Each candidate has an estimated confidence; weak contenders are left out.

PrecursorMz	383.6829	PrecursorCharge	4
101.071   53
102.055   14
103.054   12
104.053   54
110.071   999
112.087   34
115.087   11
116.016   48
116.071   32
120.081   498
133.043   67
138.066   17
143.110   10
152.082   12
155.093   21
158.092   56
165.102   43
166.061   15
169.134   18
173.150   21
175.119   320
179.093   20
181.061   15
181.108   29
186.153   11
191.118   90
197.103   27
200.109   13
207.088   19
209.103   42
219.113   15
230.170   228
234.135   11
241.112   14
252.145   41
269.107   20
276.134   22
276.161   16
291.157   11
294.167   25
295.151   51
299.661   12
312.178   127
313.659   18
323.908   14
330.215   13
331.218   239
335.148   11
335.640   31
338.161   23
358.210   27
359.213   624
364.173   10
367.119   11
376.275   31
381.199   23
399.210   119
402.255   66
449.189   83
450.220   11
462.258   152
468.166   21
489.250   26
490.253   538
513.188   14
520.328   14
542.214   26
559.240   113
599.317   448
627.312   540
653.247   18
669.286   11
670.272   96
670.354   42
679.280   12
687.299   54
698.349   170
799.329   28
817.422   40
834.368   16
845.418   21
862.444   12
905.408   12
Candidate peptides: {"[TMT6plex]-EMHAFQC[Carbamidomethyl]SHR": "confident"}
Modifications: a TMT 6/10/11-plex tag on the N-terminus and carbamidomethylation on C7
Monoisotopic mass: 1530.7023 Da
Error: +0.1 ppm
Cleavages seen: 9 of 9
From protein: Phenazine biosynthesis-like domain-containing protein (PBLD, P30039)
Residues: 249-258
Peak annotations:
175.12 y1
312.18 y2
399.21 y3
200.11 y3²⁺
559.24 y4
687.30 y5
834.37 y6
905.41 y7
359.21 b1
490.25 b2
627.31 b3
698.35 b4
845.42 b5
158.09 y1-NH3
294.17 y2-H2O
295.15 y2-NH3
381.20 y3-H2O
542.21 y4-NH3
669.29 y5-H2O
670.27 y5-NH3
335.15 y5-H2O²⁺
335.64 y5-NH3²⁺
331.22 a1
462.26 a2
599.32 a3
670.35 a4
817.42 a5
181.11 HA-CO internal
191.12 AF-CO internal
209.10 HA internal
219.11 AF internal
241.11 MH-CO internal
269.11 MH internal
276.13 FQ internal
513.19 QC[Carbamidomethyl]SH internal
101.07 imm. Q
102.06 imm. E
104.05 imm. M
110.07 imm. H
112.09 imm. R-NH3
120.08 imm. F
133.04 imm. C(cam)
230.17 intact tag

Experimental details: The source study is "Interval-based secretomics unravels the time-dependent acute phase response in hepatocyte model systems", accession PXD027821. The sample under study is from Homo sapiens. Protease for the digest: trypsin. Measured on Q Exactive.